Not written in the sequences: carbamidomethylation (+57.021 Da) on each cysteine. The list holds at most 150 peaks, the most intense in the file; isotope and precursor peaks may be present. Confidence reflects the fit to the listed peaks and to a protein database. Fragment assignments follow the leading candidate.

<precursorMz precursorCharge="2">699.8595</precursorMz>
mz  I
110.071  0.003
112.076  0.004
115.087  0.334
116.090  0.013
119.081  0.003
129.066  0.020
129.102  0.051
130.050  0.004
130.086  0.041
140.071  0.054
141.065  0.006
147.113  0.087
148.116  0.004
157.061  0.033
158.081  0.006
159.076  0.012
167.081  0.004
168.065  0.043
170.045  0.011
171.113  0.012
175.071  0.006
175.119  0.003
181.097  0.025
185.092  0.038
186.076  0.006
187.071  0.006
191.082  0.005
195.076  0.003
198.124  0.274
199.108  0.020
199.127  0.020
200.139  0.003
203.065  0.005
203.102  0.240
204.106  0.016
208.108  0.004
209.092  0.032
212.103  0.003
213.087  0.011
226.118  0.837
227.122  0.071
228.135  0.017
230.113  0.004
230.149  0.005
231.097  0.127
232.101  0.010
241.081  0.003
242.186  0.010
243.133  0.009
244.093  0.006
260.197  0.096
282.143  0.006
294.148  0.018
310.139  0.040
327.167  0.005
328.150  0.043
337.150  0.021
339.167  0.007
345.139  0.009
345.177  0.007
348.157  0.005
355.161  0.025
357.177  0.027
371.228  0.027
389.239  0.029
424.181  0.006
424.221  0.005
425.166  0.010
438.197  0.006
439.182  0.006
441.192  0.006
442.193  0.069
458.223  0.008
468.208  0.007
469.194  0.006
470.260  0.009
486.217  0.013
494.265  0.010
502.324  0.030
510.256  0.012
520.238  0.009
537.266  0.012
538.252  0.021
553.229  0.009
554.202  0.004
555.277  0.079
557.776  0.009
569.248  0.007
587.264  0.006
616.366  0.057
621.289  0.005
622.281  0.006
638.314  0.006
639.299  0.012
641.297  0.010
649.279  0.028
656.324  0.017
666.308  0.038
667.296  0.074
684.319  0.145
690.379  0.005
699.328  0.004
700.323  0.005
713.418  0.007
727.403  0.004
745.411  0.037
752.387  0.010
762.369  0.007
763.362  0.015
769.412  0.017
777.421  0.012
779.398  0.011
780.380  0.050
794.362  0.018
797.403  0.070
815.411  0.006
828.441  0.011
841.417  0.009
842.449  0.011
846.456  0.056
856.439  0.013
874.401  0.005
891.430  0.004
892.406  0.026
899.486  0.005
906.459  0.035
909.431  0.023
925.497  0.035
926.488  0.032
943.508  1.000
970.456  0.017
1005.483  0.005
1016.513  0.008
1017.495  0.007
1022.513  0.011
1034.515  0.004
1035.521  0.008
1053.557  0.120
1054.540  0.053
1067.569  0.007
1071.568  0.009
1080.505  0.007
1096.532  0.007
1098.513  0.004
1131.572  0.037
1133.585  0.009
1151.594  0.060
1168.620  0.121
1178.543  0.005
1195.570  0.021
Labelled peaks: 129.102 -> y1-H2O | 130.086 -> y1-NH3 | 147.113 -> y1 | 148.116 -> y1 13C | 171.113 -> PT-CO internal | 181.097 -> PT-H2O internal | 198.124 -> PQ-CO internal | 199.108 -> PT internal | 199.127 -> PQ-CO internal 13C | 200.139 -> NL-CO internal | 203.102 -> a2 | 204.106 -> a2 13C | 213.087 -> b2-H2O | 226.118 -> PQ internal | 227.122 -> PQ internal 13C | 228.135 -> NL internal | 231.097 -> b2 | 232.101 -> b2 13C | 242.186 -> y2-H2O | 243.133 -> LE internal | 244.093 -> EN internal | 260.197 -> y2 | 310.139 -> b3-H2O | 327.167 -> QPT internal | 328.150 -> b3 | 337.150 -> EPQ-H2O internal | 339.167 -> ENL-H2O internal | 345.139 -> TEN internal | 355.161 -> EPQ internal | 357.177 -> ENL internal | 371.228 -> y3-H2O | 389.239 -> y3 | 424.221 -> PQPT internal | 438.197 -> b4-H2O | 439.182 -> b4-NH3 | 442.193 -> PTEN internal | 458.223 -> TENL internal | 470.260 -> NLEI internal | 486.217 -> ENLE internal | 502.324 -> y4 | 555.277 -> PTENL internal | 616.366 -> y5 | 684.319 -> PTENLE internal | 727.403 -> y6-H2O | 745.411 -> y6 | 828.441 -> y7-H2O | 846.456 -> y7 | 925.497 -> y8-H2O | 926.488 -> y8-NH3 | 943.508 -> y8 | 1053.557 -> y9-H2O | 1054.540 -> y9-NH3 | 1071.568 -> y9 | 1151.594 -> y10-NH3 | 1168.620 -> y10
Leading candidate: TEPQPTENLEIK [99%]
Modified residues: none
Matched intensity: 73%
Bond coverage: 10 of 11
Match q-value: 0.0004
Protein match: N-terminal amino-acid N(alpha)-acetyltransferase NatA (LOC118272523, A0A2H1WZB6)
Position in protein: 160-171

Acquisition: Organisms in this study: Spodoptera frugiperda and Trichoplusia ni. Recorded for this sample: strain: Sf21; material: cells; extract: tryptic peptides, high pH reversed-phase prefractionated; method: MaxQuant Andromeda peak list, HCD FTMS. Protease used: trypsin. The peak lists were processed by MaxQuant, which moves fragments of known charge to their 1+ m/z.